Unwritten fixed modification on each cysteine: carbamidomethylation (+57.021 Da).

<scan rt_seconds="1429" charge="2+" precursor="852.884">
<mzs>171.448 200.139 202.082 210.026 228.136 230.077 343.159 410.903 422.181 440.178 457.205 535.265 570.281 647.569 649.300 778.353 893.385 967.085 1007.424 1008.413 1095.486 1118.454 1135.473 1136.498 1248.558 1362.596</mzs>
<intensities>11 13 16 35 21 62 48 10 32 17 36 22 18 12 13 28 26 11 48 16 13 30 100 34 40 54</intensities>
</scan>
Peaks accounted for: 422.181 y3; 535.265 y4; 649.300 y5; 778.353 y6; 893.385 y7; 1007.424 y8; 1135.473 y9; 1248.558 y10; 1362.596 y11; 230.077 b2; 343.159 b3; 457.205 b4; 570.281 b5; 1118.454 y9-NH3; 440.178 b4-NH3; 202.082 a2
Candidates:
1) NDLNIQNDENICSR	0.99
PTMs: only the fixed ones | Molecular formula: C66H109N23O28S | Theoretical neutral mass: 1703.7533 Da | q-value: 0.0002

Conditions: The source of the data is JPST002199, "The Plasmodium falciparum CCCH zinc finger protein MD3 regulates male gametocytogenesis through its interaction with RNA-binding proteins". Sample details: organism: Plasmodium falciparum. Digestion was done with trypsin. Dissociation method: HCD.